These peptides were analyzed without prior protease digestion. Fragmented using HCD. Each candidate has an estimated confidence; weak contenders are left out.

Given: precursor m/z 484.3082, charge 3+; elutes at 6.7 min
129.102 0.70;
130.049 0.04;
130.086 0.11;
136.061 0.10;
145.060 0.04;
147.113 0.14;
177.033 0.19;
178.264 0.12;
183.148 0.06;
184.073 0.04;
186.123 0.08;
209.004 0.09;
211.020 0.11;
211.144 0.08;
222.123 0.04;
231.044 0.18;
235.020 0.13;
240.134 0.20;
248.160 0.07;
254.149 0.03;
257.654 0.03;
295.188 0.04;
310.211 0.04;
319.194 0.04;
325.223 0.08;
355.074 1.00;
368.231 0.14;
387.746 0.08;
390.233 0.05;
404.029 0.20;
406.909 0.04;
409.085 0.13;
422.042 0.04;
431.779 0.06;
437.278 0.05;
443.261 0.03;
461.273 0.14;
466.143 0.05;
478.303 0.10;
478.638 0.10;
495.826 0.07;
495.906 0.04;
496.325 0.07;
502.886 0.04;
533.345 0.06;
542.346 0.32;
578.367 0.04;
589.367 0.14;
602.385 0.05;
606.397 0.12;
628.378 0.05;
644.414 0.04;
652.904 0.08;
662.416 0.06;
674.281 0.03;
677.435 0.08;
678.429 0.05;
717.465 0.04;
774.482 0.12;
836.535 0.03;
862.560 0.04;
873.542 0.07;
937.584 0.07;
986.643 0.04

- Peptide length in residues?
  14 residues in total.

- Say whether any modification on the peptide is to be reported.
  Yes, it is modified: cyclisation to pyroglutamate on the N-terminus.

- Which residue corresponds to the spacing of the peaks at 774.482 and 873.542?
  The residue mass of valine (V) is 99.068, which matches the gap of 99.060.

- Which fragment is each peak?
  147.113 = y1 +K, 248.160 = y2 +T, 319.194 = y3 +A, 390.233 = y4 +A, 461.273 = y5 +A, 589.367 = y6 +K, 295.188 = y6 2+, 717.465 = y7 +K, 774.482 = y8 +G, 387.746 = y8 2+, 873.542 = y9 +V, 437.278 = y9 2+, 986.643 = y10 +L, 542.346 = y11 2+ +P, 606.397 = y12 2+ +K, 240.134 = b2 +(pyro)-QK, 368.231 = b3 +K, 578.367 = b5 +PL, 677.435 = b6 +V, 862.560 = b8 +GK, 431.779 = b8 2+, 495.826 = b9 2+ +K, 602.385 = b12 2+ +AAA, 652.904 = b13 2+ +T, 129.102 = y1-H2O, 130.086 = y1-NH3, 443.261 = y5-H2O, 533.345 = y11-H2O 2+, 222.123 = b2-H2O, 478.303 = parent-H2O 3+, 478.638 = parent-NH3 3+, 310.211 = internal PLV, 496.325 = b9 2+ isotope

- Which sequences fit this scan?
  (pyro)-QKKPLVGKKAAATK - 99%

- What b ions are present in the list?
  b2, b3, b5, b6, b8, b9, b12 and b13.